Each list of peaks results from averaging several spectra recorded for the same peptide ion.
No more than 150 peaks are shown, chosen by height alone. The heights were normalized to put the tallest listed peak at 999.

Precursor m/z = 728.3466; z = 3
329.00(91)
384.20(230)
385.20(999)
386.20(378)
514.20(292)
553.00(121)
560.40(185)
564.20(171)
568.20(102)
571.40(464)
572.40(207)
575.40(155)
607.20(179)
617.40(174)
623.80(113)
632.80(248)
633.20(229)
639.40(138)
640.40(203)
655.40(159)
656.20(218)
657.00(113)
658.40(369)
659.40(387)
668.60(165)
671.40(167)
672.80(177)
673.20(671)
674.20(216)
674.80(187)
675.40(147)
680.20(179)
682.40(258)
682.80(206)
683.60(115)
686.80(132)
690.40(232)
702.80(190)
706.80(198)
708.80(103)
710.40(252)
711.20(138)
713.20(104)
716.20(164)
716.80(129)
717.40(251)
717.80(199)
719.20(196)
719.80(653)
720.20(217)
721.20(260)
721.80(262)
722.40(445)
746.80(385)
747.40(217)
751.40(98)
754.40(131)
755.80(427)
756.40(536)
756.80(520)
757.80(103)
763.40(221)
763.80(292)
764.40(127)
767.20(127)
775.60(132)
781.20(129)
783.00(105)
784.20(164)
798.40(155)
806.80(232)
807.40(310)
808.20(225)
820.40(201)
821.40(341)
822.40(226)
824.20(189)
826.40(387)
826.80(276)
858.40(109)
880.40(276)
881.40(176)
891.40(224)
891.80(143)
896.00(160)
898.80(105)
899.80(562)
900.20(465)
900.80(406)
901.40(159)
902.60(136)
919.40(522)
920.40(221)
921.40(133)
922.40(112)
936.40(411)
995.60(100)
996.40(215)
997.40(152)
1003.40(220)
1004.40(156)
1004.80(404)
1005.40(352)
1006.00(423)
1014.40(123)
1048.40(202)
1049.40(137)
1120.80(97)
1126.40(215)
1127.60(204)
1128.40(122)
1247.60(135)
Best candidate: VGSSENVFVEAQDYSGEPLR [99%]
Calculated mass: 2182.0178 Da | Explained intensity: 34% | Bonds covered: 12 of 19
Fragment ions: {"385.20": "y3", "514.20": "y4", "560.40": "b11(2+)", "568.20": "y10(2+)", "571.40": "y5", "572.40": "y5 isotope", "632.80": "y11(2+)", "656.20": "b7-17", "658.40": "y6", "673.20": "b7", "674.20": "b7 isotope", "722.40": "parent-18(3+)", "755.80": "y13(2+)", "763.40": "b14(2+)", "806.80": "b15(2+)", "820.40": "b8", "821.40": "y7", "822.40": "y7 isotope", "826.40": "b16-18(2+)", "899.80": "b17(2+)", "919.40": "b9", "920.40": "b9 isotope", "936.40": "y8", "1004.80": "b19(2+)", "1048.40": "b10", "1049.40": "b10 isotope", "1247.60": "b12"}

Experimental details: Species sampled: Danio rerio. Precursors were fragmented using CID. Low-resolution MS/MS; allow 0.5 m/z on fragment masses.